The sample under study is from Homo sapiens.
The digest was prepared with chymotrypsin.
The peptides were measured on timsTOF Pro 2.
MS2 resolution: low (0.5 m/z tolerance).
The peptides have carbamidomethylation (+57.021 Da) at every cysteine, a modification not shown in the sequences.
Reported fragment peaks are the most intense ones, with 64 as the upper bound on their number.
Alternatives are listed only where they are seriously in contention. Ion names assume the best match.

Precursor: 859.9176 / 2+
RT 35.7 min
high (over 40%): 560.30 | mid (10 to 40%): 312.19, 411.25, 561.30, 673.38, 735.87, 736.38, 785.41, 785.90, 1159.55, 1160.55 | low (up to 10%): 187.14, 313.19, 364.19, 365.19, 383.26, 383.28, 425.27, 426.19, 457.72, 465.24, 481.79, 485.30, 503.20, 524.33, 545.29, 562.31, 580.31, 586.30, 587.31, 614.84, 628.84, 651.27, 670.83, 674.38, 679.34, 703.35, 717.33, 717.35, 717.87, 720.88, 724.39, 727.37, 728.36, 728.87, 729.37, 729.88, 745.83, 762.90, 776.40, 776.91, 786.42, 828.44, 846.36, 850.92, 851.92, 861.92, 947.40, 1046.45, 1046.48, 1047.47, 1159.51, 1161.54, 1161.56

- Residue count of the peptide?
  Length: 16 residues.

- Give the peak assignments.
  - y3 +DVM, 364.19
- y5 +PV, 560.30
- y6 +I, 673.38
- b6, 586.30
- b7 +M, 717.33
- b8 +E, 846.36
- b9 +T, 947.40
- b10 +V, 1046.48
- b11 +I, 1159.55
- b14 2+ +PVD, 735.87
- b15 2+ +V, 785.41
- b8-H2O, 828.44
- precursor-H2O 2+, 850.92
- y3 iso1, 365.19
- y5 iso1, 561.30
- b6 iso1, 587.31
- b10 iso1, 1047.47
- b11 iso1, 1160.55

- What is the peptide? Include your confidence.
  AKGAEEMETVIPVDVM, 0.99

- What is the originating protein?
  Parkinson disease protein 7 (PARK7, Q99497), residues 11 to 26.

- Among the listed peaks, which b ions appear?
  b6, b7, b8, b9, b10, b11, b14 and b15.

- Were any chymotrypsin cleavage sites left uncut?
  Zero.